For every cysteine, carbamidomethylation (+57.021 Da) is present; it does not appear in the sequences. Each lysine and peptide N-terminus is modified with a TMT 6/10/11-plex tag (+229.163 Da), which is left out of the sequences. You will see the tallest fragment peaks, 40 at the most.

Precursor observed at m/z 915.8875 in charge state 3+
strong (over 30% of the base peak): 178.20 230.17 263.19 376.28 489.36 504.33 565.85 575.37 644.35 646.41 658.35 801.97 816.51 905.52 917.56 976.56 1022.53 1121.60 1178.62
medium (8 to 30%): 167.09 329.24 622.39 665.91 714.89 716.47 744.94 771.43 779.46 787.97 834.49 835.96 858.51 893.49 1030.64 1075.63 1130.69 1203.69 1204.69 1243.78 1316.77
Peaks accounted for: 376.28: y1 +K, 504.33: y3 +GA, 575.37: y4 +A, 646.41: y5 +A, 816.51: y7 +GL, 917.56: y8 +T, 1030.64: y9 +I, 716.47: b2 +KE, 1130.69: b6, 565.85: b6++, 1243.78: b7 +I, 622.39: b7++, 665.91: b8++ +S, 744.94: b10++ +TG, 801.97: b11++ +N, 858.51: b12++ +I, 230.17: cleaved tag
Putative IDs:
- KEPLFGISTGNIITGLAAGAK (prob. 99%)
Modifications: only the fixed ones
Share of listed intensity explained: 44%
Backbone bonds with an ion: 13 of 20
Protein: Carbamoyl-phosphate synthase [ammonia], mitochondrial (Cps1, Q8C196)
Residues: 287-307
Taxon: Mus musculus
Order not shown by the fragments: K1-E2, P3-G6, T9-G10, G15-L16, G19-A20
Likely interfering peptide: VAFTGSTEVGHLIQVAAGSSNLK/3 at m/z 915.52, with 489.36: y2, 834.49: y6, 893.49: b7, 905.52: y7, 976.56: y8, 1022.53: b8, 1075.63: y9, 1121.60: b9, 1178.62: b10, 1203.69: y10, 1316.77: y11

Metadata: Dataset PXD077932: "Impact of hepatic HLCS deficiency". Source species: Mus musculus. Experimental condition: run type: fraction series; material: liver; genotype: Hlcs floxed; time: 24 h fasted; tmt mix: eGFP-injected control and iCre-injected Hlcs liver knockout; fraction: 24. Digested with trypsin. Which instrument and fragmentation? Orbitrap Fusion Lumos and HCD.